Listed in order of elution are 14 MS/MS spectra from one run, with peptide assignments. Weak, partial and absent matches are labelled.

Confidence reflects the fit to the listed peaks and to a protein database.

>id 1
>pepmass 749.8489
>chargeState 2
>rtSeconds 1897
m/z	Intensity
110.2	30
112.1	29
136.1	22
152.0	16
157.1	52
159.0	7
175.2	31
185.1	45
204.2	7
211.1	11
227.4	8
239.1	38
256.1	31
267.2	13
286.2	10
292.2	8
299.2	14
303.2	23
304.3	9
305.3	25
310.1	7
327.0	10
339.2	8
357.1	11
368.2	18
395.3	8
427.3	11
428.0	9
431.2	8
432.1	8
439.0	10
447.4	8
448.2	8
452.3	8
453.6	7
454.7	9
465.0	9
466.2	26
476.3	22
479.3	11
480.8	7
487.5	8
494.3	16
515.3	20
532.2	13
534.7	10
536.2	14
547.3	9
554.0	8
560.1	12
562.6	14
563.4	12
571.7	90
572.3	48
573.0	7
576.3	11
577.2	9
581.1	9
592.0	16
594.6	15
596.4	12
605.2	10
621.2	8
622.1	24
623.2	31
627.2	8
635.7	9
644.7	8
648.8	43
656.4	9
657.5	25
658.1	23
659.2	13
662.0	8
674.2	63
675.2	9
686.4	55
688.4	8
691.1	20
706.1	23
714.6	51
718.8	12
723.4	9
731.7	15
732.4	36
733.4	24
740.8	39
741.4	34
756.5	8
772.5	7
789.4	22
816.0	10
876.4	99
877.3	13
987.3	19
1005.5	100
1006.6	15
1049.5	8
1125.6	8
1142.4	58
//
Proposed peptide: ALATHESDNQ[+0.9840]QQR
Confidence in the match: 0.55
Could also be: ALATHESDNQQ[+0.9840]QR, 0.30; ALATHESDNQQQ[+0.9840]R, 0.10; ALATHESDN[+0.9840]QQQR, 0.05
Observed mass: 1497.683 Da
Fragment matches (best match): 110.2 [immonium H], 157.1 [a2], 175.2 [y1], 185.1 [b2], 256.1 [b3], 286.2 [y2-NH3], 303.2 [y2], 339.2 [b4-H2O], 357.1 [b4], 395.3 [y6(2+)], 431.2 [y3], 466.2 [a5], 476.3 [b5-H2O], 494.3 [b5], 560.1 [y4], 571.7 [y9(2+)], 605.2 [b6-H2O], 623.2 [b6], 656.4 [y5-H2O], 674.2 [y5], 675.2 [y5 isotope], 714.6 [y12(2+)], 740.8 [p-H2O(2+)], 772.5 [y6-NH3], 789.4 [y6], 876.4 [y7], 877.3 [y7 isotope], 1005.5 [y8], 1006.6 [y8 isotope], 1125.6 [y9-NH3], 1142.4 [y9]

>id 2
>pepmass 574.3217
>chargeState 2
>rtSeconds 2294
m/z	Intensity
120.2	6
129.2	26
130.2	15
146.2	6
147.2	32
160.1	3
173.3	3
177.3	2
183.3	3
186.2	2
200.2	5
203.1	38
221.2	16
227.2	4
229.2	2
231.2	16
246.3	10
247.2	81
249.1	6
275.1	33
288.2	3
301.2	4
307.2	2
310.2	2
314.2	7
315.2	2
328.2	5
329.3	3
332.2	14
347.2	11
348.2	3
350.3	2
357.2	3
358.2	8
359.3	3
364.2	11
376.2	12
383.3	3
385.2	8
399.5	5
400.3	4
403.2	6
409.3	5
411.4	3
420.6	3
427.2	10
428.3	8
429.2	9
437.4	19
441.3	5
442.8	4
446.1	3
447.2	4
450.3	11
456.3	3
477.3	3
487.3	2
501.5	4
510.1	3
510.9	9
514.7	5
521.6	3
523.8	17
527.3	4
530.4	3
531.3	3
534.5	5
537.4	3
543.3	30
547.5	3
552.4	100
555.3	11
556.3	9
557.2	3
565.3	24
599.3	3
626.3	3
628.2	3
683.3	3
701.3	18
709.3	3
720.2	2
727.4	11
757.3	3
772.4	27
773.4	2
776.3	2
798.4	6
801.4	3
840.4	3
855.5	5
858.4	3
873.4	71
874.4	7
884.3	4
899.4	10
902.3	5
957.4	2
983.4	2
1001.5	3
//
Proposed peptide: not identified
Observed mass: 1146.629 Da

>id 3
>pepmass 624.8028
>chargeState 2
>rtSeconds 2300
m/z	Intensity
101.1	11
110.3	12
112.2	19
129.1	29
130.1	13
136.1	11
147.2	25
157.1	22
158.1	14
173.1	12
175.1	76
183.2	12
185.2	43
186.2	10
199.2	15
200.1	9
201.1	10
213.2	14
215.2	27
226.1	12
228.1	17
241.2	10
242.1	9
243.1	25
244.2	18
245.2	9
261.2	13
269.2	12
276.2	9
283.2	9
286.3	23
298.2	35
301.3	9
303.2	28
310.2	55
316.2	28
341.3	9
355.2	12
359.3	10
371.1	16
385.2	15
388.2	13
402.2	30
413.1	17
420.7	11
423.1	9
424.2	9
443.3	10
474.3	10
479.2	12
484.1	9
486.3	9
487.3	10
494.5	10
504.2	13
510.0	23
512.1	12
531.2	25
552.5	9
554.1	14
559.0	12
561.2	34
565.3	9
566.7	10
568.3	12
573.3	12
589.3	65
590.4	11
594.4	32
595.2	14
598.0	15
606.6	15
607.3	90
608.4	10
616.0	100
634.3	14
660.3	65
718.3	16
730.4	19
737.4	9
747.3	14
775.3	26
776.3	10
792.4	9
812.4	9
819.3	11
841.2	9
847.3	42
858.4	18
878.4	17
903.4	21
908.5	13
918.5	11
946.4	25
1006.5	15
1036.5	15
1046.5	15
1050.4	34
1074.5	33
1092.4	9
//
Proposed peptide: [+42.0106]-RFQDEEVQR
Confidence in the match: 0.75
Observed mass: 1247.591 Da
Fragment matches: 157.1 [y1-H2O], 175.1 [y1], 199.2 [b1], 303.2 [y2], 385.2 [y3-NH3], 402.2 [y3], 474.3 [b3], 531.2 [y4], 589.3 [b4], 590.4 [b4 isotope], 616.0 [p-H2O(2+)], 660.3 [y5], 718.3 [b5], 775.3 [y6], 776.3 [y6 isotope], 847.3 [b6], 903.4 [y7], 946.4 [b7], 1050.4 [y8], 1074.5 [b8]

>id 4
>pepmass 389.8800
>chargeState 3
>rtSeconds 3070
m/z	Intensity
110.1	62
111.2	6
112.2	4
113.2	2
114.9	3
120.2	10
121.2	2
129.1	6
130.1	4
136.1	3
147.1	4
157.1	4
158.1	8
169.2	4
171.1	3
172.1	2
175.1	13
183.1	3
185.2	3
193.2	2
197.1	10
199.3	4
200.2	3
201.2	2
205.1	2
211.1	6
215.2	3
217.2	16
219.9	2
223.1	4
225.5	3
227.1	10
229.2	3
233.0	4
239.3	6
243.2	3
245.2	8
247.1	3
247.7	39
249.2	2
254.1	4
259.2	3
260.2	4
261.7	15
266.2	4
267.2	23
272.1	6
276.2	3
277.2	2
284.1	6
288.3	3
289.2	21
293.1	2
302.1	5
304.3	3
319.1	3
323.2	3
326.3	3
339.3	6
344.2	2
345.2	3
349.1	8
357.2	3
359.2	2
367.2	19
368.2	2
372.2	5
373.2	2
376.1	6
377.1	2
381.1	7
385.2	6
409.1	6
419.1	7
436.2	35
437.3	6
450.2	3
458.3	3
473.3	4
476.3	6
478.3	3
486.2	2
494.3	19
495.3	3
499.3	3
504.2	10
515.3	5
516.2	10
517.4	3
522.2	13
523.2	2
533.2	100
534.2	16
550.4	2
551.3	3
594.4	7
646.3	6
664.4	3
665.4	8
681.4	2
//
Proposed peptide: [+26.0157]-LGSTHIPFGGR
Confidence in the match: 0.90
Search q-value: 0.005; Source protein: Putative DNA-directed RNA polymerase beta subunit 1 (SPN3US_0023, G5DEB6); Position in protein: 326-336; Observed mass: 1166.618 Da; Order taken from the database: L1-G2
Fragment matches: 110.1 [immonium H], 120.2 [immonium F], 158.1 [y1-NH3], 175.1 [y1], 197.1 [b2], 261.7 [b5(2+)], 267.2 [y5(2+)], 284.1 [b3], 289.2 [y3], 367.2 [b4-H2O or b7(2+)], 385.2 [b4], 436.2 [y4], 437.3 [y4 isotope], 504.2 [b5-H2O], 516.2 [y5-NH3], 517.4 [y5-NH3 isotope], 522.2 [b5], 523.2 [b5 isotope], 533.2 [y5], 534.2 [y5 isotope]

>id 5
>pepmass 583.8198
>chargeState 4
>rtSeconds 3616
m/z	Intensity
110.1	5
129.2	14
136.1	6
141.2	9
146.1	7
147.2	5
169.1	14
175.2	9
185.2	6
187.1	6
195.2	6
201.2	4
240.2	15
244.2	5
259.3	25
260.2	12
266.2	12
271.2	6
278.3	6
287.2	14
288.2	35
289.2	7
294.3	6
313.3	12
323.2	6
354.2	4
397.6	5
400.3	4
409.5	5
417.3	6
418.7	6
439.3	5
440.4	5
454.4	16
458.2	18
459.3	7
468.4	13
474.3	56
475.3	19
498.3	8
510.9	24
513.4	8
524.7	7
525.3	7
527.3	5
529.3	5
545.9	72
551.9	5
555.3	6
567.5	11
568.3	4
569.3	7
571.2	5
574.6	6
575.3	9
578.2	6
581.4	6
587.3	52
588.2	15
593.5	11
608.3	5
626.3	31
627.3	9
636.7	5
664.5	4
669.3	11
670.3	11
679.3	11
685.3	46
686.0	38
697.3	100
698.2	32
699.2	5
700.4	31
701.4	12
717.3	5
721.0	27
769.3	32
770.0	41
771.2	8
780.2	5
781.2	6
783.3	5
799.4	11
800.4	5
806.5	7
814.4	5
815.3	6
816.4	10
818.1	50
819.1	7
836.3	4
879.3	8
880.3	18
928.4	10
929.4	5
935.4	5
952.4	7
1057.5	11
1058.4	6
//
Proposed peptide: KAEEPAAPPAPSKEEVLLGEIR with an M+1 precursor
Confidence in the match: 0.99
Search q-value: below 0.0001; Observed mass: 2331.250 Da (M+1 peak); Order taken from the database: K1-E4, P11-S12, K13-E15
Fragment matches: 175.2 [y1], 288.2 [y2], 417.3 [y3], 458.2 [b4], 459.3 [b4 isotope], 474.3 [y4], 475.3 [y4 isotope], 513.4 [y14(3+)], 545.9 [y15(3+)], 555.3 [b5], 587.3 [y5], 588.2 [y5 isotope], 593.5 [y10(2+)], 608.3 [b6-H2O], 626.3 [b6], 627.3 [b6 isotope], 669.3 [a7], 679.3 [b7-H2O], 685.3 [y12(2+)], 697.3 [b7], 698.2 [b7 isotope], 700.4 [y6], 701.4 [y6 isotope], 721.0 [y13(2+)], 769.3 [y14(2+)], 799.4 [y7], 800.4 [y7 isotope], 816.4 [b16(2+)], 818.1 [y15(2+)], 928.4 [y8 or y18-H2O(2+)], 1057.5 [y9 or y20-H2O(2+)]

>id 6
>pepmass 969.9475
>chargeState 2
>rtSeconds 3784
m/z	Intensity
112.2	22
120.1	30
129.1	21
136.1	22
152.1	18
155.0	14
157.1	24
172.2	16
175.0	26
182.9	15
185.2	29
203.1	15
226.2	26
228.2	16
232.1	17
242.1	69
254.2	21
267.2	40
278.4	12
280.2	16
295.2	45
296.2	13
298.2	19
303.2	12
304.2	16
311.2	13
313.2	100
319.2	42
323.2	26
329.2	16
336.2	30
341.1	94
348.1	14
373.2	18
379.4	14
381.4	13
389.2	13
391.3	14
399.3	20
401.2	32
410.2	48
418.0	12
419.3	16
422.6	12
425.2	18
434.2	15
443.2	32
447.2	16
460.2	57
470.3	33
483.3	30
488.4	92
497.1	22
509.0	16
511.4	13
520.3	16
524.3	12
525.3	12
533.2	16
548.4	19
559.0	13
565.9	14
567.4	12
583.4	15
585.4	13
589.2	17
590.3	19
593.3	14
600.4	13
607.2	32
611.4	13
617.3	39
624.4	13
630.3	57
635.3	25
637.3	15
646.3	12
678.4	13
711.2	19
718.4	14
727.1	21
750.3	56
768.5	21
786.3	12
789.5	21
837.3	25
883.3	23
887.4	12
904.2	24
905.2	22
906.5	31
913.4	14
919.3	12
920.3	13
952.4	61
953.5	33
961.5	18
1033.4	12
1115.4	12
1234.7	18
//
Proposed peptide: LPSTC[+57.0215]FAEENGSIVN[+0.9840]SGR
Confidence in the match: 0.90
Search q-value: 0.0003; Observed mass: 1937.880 Da; Order taken from the database: L1-S3, C5-F6, A7-E8, E9-S12
Fragment matches: 120.1 [immonium F], 157.1 [y1-H2O], 175.0 [y1], 232.1 [y2], 280.2 [b3-H2O], 298.2 [b3], 319.2 [y3], 381.4 [b4-H2O], 399.3 [b4], 434.2 [y4], 533.2 [y5], 617.3 [y12(2+)], 646.3 [y6], 678.4 [a6], 906.5 [b8], 1033.4 [y10]

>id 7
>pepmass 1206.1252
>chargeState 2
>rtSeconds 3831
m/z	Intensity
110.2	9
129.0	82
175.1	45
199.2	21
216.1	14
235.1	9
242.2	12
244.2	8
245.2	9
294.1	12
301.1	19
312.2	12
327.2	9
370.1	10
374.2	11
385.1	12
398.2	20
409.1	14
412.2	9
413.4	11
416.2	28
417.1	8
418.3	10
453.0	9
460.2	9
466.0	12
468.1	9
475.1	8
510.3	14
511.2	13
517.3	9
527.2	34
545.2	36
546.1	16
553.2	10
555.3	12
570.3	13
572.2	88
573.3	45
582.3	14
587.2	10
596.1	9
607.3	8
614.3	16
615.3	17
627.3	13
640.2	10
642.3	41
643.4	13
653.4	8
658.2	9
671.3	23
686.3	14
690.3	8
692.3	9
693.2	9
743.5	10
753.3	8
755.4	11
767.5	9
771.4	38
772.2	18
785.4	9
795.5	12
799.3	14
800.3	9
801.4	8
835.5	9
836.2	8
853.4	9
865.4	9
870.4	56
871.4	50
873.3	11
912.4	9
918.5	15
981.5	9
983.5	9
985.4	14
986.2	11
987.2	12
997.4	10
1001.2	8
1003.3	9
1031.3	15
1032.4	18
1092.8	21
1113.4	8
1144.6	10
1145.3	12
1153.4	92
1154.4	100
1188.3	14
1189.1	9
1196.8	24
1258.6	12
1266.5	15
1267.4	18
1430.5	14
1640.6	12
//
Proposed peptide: LIKGDDEPIYLPADAQVPYHR with an M+1 precursor
Confidence in the match: 0.99
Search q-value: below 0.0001; Observed mass: 2410.236 Da (M+1 peak); Order taken from the database: L1-G4, P8-I9, P12-A13
Fragment matches: 110.2 [immonium H], 175.1 [y1], 199.2 [a2], 294.1 [y2-H2O], 312.2 [y2], 327.2 [a3], 412.2 [b4], 475.1 [y3], 510.3 [b5-NH3], 527.2 [b5], 572.2 [y4], 614.3 [a6], 642.3 [b6], 643.4 [b6 isotope], 653.4 [y5-H2O], 671.3 [y5], 743.5 [a7], 753.3 [b7-H2O], 771.4 [b7], 772.2 [b7 isotope], 799.3 [y6], 800.3 [y6 isotope], 853.4 [y7-NH3], 870.4 [y7], 981.5 [b9], 985.4 [y8], 1144.6 [b10], 1153.4 [y10], 1196.8 [p-H2O(2+)], 1266.5 [y11]

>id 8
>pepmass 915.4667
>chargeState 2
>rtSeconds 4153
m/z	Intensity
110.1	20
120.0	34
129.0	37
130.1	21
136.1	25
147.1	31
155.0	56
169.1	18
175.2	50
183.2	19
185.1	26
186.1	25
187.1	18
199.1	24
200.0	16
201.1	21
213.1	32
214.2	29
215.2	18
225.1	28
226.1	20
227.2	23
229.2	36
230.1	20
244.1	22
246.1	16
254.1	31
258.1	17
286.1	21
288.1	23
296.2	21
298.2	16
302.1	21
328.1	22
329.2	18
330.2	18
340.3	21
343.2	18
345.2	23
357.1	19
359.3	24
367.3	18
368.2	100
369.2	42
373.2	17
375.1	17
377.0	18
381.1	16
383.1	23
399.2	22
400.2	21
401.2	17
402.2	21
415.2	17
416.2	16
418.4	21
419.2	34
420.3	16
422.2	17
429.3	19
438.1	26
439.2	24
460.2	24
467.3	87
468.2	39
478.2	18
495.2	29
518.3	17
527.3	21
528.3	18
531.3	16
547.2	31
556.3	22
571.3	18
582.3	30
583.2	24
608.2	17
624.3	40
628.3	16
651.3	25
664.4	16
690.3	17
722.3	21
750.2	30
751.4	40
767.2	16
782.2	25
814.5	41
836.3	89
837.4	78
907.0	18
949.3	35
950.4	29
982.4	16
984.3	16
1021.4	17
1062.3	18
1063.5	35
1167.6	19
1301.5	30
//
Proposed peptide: [+26.0157]-AGVNVDSVILPDGEQYK
Confidence in the match: 0.90
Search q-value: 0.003; Observed mass: 1828.919 Da; Order taken from the database: A1-G2, S7-I9, P11-D12, G13-E14, Q15-Y16
Fragment matches: 129.0 [y1-H2O], 136.1 [immonium Y], 147.1 [y1], 155.0 [b2], 254.1 [b3], 340.3 [a4], 368.2 [b4], 438.1 [y3], 467.3 [b5], 582.3 [b6], 624.3 [y5], 651.3 [b7-H2O], 836.3 [y7], 949.3 [y8]

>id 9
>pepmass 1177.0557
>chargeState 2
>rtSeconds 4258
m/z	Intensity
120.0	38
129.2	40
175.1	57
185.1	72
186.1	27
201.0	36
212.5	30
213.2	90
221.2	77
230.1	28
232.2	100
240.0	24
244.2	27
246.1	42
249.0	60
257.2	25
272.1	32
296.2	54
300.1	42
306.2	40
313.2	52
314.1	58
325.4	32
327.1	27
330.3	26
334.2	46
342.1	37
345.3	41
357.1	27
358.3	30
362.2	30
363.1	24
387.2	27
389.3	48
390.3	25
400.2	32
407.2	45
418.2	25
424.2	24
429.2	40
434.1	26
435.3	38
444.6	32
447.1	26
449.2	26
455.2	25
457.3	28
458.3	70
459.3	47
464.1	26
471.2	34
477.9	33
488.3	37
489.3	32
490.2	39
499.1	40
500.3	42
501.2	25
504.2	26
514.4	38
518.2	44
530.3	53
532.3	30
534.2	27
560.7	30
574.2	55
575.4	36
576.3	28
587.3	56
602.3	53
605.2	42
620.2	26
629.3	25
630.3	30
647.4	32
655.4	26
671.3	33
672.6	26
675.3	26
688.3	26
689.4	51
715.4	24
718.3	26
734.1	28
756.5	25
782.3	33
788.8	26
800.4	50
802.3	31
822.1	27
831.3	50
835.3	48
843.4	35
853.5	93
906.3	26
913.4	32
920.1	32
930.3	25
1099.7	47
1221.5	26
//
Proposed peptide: LVTFGEPDESGGEQAM[+15.9949]TELLGR with an M+1 precursor
Confidence in the match: 0.99
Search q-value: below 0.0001; Observed mass: 2352.097 Da (M+1 peak); Order taken from the database: L1-V2, F4-G5, P7-Q14
Fragment matches: 120.0 [immonium F], 175.1 [y1], 185.1 [a2], 213.2 [b2], 232.2 [y2], 314.1 [b3], 327.1 [y3-H2O], 345.3 [y3], 458.3 [y4], 500.3 [b5-H2O], 518.2 [b5], 587.3 [y5], 629.3 [b6-H2O], 647.4 [b6], 688.3 [y6], 835.3 [y7], 853.5 [y16(2+)], 906.3 [y8]

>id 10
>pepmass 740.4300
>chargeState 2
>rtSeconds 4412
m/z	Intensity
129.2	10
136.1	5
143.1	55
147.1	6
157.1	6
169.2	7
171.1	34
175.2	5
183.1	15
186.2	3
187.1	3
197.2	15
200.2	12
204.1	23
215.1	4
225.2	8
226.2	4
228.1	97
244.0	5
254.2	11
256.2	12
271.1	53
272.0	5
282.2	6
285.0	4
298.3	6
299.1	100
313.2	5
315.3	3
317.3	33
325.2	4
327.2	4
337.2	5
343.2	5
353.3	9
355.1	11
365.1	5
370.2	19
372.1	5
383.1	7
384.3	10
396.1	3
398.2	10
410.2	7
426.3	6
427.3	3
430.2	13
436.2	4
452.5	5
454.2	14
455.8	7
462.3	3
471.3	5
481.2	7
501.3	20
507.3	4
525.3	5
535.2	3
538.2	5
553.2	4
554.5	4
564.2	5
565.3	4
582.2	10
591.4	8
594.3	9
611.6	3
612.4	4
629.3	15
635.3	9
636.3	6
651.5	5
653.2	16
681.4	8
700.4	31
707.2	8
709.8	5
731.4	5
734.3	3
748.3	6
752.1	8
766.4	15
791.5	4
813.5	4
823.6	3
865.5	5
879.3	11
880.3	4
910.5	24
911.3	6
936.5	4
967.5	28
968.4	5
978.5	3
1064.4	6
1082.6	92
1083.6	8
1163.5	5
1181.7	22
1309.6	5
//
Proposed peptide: AVGAVN[+0.9840]GPIAQAILGK
Confidence in the match: 0.99
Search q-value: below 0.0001; Observed mass: 1478.845 Da; Order taken from the database: A1-V2
Fragment matches: 143.1 [a2], 147.1 [y1], 171.1 [b2], 187.1 [y2-NH3], 200.2 [a3], 204.1 [y2], 228.1 [b3], 271.1 [a4], 299.1 [b4], 317.3 [y3], 370.2 [a5], 398.2 [b5], 430.2 [y4], 455.8 [y9(2+)], 501.3 [y5], 553.2 [b7-NH3], 612.4 [y6-NH3], 629.3 [y6], 700.4 [y7], 813.5 [y8], 910.5 [y9], 967.5 [y10], 968.4 [y10 isotope], 1082.6 [y11], 1083.6 [y11 isotope], 1181.7 [y12], 1309.6 [y14]

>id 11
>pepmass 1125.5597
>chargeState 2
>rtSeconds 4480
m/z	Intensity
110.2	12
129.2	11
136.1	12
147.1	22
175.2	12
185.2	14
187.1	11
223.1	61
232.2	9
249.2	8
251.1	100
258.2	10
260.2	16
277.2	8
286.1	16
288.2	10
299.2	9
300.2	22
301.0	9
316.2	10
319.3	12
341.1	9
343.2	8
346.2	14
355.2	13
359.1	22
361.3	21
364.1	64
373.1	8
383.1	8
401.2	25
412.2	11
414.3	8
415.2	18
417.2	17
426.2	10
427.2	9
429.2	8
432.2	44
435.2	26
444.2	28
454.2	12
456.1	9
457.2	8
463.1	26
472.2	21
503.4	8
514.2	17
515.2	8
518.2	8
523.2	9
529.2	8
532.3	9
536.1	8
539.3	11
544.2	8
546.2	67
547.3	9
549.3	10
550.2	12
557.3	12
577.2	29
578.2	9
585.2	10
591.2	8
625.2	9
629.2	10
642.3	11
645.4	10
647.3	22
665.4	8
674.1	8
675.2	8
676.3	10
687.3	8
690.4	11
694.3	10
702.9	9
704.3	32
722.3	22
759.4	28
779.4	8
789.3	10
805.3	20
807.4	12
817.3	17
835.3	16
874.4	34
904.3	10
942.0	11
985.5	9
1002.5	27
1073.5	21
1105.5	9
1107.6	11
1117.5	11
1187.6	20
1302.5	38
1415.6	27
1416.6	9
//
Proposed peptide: SYLADDGIIDNAQDNVNATLK
Confidence in the match: 0.90
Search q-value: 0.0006; Observed mass: 2249.105 Da; Order taken from the database: S1-Y2
Fragment matches: 136.1 [immonium Y], 147.1 [y1], 223.1 [a2], 251.1 [b2], 260.2 [y2], 343.2 [y3-H2O], 346.2 [b3-H2O], 361.3 [y3], 364.1 [b3], 415.2 [y4-NH3], 417.2 [b4-H2O], 432.2 [y4], 435.2 [b4], 529.2 [y5-NH3], 532.3 [b5-H2O], 546.2 [y5], 547.3 [y5 isotope], 550.2 [b5], 645.4 [y6], 647.3 [b6-H2O], 665.4 [b6], 694.3 [a7], 704.3 [b7-H2O], 722.3 [b7], 759.4 [y7], 807.4 [a8], 817.3 [b8-H2O], 835.3 [b8], 874.4 [y8], 1002.5 [y9], 1073.5 [y10], 1187.6 [y11], 1302.5 [y12], 1415.6 [y13], 1416.6 [y13 isotope]

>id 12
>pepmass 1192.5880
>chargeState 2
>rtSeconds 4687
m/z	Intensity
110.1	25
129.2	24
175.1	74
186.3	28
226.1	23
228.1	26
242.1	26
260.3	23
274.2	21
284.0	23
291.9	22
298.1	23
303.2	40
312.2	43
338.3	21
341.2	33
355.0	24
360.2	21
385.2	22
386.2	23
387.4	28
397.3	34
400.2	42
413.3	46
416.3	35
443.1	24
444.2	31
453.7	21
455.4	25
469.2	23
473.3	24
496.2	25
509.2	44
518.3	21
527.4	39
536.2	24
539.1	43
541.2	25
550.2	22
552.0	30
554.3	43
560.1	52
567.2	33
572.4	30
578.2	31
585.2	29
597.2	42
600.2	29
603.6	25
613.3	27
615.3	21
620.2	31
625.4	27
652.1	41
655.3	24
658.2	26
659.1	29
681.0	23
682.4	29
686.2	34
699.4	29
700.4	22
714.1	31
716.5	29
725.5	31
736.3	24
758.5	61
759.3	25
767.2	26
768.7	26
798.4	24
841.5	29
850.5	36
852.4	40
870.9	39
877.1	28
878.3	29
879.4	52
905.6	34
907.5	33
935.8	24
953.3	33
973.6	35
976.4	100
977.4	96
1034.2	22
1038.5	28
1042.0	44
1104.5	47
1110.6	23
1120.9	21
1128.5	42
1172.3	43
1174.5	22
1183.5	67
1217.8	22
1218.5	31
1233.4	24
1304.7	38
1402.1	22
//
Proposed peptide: AAISNSFC[+57.0215]EVSLQPYGVFTHR with an M+1 precursor
Confidence in the match: 0.45
Could also be: AALSNSFC[+57.0215]EVSLQPYGVFTHR with an M+1 precursor, 0.45
Observed mass: 2383.161 Da (M+1 peak)
Fragment matches (best match): 110.1 [immonium H], 175.1 [y1], 228.1 [a3], 312.2 [y2], 413.3 [y3], 560.1 [y4], 659.1 [y5], 699.4 [y6-NH3], 716.5 [y6], 879.4 [y7], 976.4 [y8], 1104.5 [y9], 1183.5 [p-H2O(2+)], 1217.8 [y10], 1304.7 [y11]

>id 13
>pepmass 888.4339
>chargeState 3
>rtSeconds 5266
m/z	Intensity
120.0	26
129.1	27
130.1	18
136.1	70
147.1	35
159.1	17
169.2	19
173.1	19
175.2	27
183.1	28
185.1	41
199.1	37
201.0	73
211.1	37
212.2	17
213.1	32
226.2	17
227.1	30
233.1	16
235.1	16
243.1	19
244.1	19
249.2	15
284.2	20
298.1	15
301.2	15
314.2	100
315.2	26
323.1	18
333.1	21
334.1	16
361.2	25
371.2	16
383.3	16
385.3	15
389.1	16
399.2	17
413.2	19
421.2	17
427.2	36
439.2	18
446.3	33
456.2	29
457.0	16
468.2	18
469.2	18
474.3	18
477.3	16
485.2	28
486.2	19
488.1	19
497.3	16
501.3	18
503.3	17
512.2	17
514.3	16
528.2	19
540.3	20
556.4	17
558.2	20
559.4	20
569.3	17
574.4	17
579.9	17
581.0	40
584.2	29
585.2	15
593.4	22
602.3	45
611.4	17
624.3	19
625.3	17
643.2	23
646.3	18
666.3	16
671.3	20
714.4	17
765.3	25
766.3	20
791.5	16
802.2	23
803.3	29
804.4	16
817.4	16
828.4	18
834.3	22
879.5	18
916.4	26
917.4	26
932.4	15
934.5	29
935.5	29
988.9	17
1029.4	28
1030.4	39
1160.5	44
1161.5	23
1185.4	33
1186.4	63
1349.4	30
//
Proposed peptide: VNM[+15.9949]LQYSTYSVISPEGC[+57.0215]ASILWK with an M+1 precursor
Confidence in the match: 0.99
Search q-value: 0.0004; Observed mass: 2662.280 Da (M+1 peak); Order taken from the database: V1-M3, S7-I12, P14-E15, C17-A18
Fragment matches: 129.1 [y1-H2O], 136.1 [immonium Y], 147.1 [y1], 159.1 [immonium W], 333.1 [y2], 361.2 [b3], 439.2 [y7(2+)], 446.3 [y3], 456.2 [b4-H2O], 474.3 [b4], 559.4 [y4], 581.0 [y10(2+)], 584.2 [b5-H2O], 602.3 [b5], 624.3 [y11(2+)], 646.3 [y5], 765.3 [b6], 791.5 [b14-H2O(2+)], 834.3 [b7-H2O], 916.4 [y8-H2O], 934.5 [y8], 1160.5 [y10], 1161.5 [y10 isotope], 1185.4 [b10-H2O], 1186.4 [b10-NH3]

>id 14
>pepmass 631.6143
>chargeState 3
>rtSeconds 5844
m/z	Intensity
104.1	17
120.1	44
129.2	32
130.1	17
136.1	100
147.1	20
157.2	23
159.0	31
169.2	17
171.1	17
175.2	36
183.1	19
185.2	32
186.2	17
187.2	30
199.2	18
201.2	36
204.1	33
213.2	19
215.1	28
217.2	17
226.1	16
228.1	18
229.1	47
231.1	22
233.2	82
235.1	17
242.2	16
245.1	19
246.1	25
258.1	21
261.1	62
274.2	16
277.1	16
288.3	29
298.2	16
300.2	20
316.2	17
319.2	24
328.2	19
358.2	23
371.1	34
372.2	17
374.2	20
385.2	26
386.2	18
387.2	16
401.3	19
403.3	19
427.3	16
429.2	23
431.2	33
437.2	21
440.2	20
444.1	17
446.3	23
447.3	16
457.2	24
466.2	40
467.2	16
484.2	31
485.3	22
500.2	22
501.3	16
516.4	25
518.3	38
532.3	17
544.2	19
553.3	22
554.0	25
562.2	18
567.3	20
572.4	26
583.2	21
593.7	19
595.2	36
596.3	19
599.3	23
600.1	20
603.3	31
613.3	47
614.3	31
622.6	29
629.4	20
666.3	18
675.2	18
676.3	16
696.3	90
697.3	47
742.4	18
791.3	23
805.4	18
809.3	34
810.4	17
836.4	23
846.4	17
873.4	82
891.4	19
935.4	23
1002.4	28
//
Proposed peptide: IDEWMMNYLTEFDGK with an M+1 precursor
Confidence in the match: 0.99
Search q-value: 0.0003; Observed mass: 1891.821 Da (M+1 peak); Order taken from the database: I1-D2, M5-Y8
Fragment matches: 104.1 [immonium M], 120.1 [immonium F], 129.2 [y1-H2O], 136.1 [immonium Y], 147.1 [y1], 159.0 [immonium W], 201.2 [a2], 204.1 [y2], 229.1 [b2], 319.2 [y3], 358.2 [b3], 466.2 [y4], 467.2 [y4 isotope], 544.2 [b4], 595.2 [y5], 596.3 [y5 isotope], 675.2 [b5 or y11(2+)], 696.3 [y6], 697.3 [y6 isotope], 809.3 [y7], 810.4 [y7 isotope], 873.4 [b14(2+)]

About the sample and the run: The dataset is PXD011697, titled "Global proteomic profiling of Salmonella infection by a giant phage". The biological source of the sample is Salmonella phage SPN3US. The study asks whether mass spectrometry can characterise the proteome of the giant Salmonella phage SPN3US during liquid infection of Salmonella Typhimurium. Cultures were infected with phage or mock-infected with buffer and sampled at several time points after infection. Whole-cell proteins were separated by SDS-PAGE and each lane was cut into slices for LC-MS/MS. Conditions of this sample: material: cells; medium: M9CA medium with glucose. Protease: trypsin. The data come from Orbitrap Fusion Lumos. Fragment m/z values are accurate only to about 0.5.